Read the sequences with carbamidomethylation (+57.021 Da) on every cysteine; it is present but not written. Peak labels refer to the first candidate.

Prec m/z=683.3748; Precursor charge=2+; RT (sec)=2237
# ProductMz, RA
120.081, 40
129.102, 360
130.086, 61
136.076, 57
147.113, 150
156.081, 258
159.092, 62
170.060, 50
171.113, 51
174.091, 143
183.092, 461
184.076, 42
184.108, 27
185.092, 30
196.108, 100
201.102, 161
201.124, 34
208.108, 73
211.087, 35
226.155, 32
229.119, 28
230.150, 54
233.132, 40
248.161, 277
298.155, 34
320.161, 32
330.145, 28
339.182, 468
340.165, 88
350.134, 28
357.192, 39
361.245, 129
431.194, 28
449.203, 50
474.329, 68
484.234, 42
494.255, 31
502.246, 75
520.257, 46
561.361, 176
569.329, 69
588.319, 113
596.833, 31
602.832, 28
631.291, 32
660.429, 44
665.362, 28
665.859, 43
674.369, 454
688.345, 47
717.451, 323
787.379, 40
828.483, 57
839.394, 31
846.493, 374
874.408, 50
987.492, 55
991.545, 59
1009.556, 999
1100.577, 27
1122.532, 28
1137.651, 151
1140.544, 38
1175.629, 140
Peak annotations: 147.11 -> y1, 248.16 -> y2, 361.25 -> y3, 474.33 -> y4, 561.36 -> y5, 660.43 -> y6, 717.45 -> y7, 846.49 -> y8, 1009.56 -> y9, 1137.65 -> y10, 569.33 -> y10(2+), 357.19 -> b2, 520.26 -> b3, 129.10 -> y1-18, 130.09 -> y1-17, 230.15 -> y2-18, 828.48 -> y8-18, 991.55 -> y9-18, 339.18 -> b2-18, 340.17 -> b2-17, 502.25 -> b3-18, 631.29 -> b4-18, 787.38 -> b6-18, 874.41 -> b7-18, 987.49 -> b8-18, 494.26 -> b8-18(2+), 1100.58 -> b9-18, 201.10 -> a1, 674.37 -> p-18(2+), 201.12 -> int SL, 350.13 -> int YEG, 449.20 -> int YEGV, 136.08 -> imm. Y, 159.09 -> imm. W
Call: [Acetyl]-WKYEGVSLLTK - highly likely
Chemical formula: C65H100N14O18; Monoisotopic mass: 1364.7340 Da; Measured neutral mass: 1364.735 Da; Order taken from the database: none

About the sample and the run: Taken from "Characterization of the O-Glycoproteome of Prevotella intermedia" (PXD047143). The analysed material came from Prevotella intermedia ATCC 25611 = DSM 20706. Sample conditions: strain: ATCC 25611. The proteins were cleaved with trypsin. For these measurements the instrument was Orbitrap Fusion Lumos.